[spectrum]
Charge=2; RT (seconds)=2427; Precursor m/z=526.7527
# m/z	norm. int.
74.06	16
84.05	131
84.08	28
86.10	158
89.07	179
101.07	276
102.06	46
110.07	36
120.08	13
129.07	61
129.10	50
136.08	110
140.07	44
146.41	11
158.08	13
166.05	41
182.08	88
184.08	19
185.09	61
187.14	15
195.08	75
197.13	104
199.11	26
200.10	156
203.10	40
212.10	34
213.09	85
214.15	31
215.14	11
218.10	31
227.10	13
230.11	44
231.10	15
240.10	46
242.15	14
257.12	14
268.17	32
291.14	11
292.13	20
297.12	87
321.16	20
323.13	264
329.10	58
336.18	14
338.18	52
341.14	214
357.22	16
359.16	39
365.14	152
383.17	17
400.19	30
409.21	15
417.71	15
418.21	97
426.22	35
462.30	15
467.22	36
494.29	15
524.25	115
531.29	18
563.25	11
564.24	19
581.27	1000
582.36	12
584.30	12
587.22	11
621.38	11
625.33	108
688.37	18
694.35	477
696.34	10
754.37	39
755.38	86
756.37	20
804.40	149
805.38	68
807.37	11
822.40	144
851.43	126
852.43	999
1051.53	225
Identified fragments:
mz,ion
74.06,immonium T
84.05,immonium E-H2O
86.10,immonium L/I
101.07,immonium Q
102.06,a1
136.08,immonium Y
182.08,y1
203.10,a2
212.10,internal TQ-H2O
213.09,b2-H2O
214.15,internal QI-CO
230.11,internal TQ
231.10,b2
242.15,internal QI
291.14,y5(2+)
321.16,y2-NH3
338.18,y2
341.14,b3-H2O
359.16,b3
400.19,internal GGER
467.22,y3
524.25,y4
563.25,y5-H2O
564.24,y5-NH3
581.27,y5
694.35,y6
804.40,y7-H2O
805.38,y7-NH3
822.40,y7
Top hit: ETQIGGERY (0.99)
Modified residues: none
Calculated monoisotopic mass: 1051.4934 Da
Intensity explained: 49%
Bonds covered: 7 of 8
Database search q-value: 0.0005
Neutral mass: 1051.491 Da

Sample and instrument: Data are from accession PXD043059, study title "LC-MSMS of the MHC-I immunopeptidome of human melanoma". Sample: Homo sapiens. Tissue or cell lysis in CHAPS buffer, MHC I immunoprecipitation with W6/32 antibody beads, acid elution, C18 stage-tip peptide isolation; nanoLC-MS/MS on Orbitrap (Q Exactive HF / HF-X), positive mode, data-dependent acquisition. Sample preparation did not include digestion with a protease.